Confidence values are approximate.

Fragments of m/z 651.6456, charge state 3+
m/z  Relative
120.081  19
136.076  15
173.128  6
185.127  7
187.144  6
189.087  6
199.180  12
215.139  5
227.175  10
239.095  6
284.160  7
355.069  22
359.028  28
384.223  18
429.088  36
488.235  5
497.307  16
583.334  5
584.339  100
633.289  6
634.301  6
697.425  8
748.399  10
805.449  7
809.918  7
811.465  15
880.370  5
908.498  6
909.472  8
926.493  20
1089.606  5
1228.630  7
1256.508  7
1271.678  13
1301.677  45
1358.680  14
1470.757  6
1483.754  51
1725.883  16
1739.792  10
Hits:
1) TSIDAYDNFDNISLAQR(+10), confident, 99%
Modified residues: a heavy SILAC label on R17; Formula: C77[13C]6H127N19[15N]4O31; Bonds covered: 10 of 16; Taxon: Homo sapiens; Precursor neutral mass: 1951.915 Da; Residues whose order the peaks leave open: T1-S2, I3-A5, Y6-N8, A15-Q16
Assignments:
imm F 120.081
imm Y 136.076
y1 185.127
b2 189.087
b3-H2O 284.160
y3 384.223
b5 488.235
y4 497.307
y5 584.339
b6-H2O 633.289
y6 697.425
y7 811.465
b8 880.370
y8-NH3 909.472
y8 926.493
b11 1256.508

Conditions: The analysed material came from Homo sapiens. Sample details: strain: Jurkat T cells with heavy-labelled Raji B cells; material: PD-1-OST affinity-purified complexes from cell lysate; extract: Strep-Tactin affinity purification. The digestion used trypsin. The data come from Orbitrap Fusion Lumos. Multiply charged fragments may be listed at their singly charged m/z, since the data were charge-deconvoluted.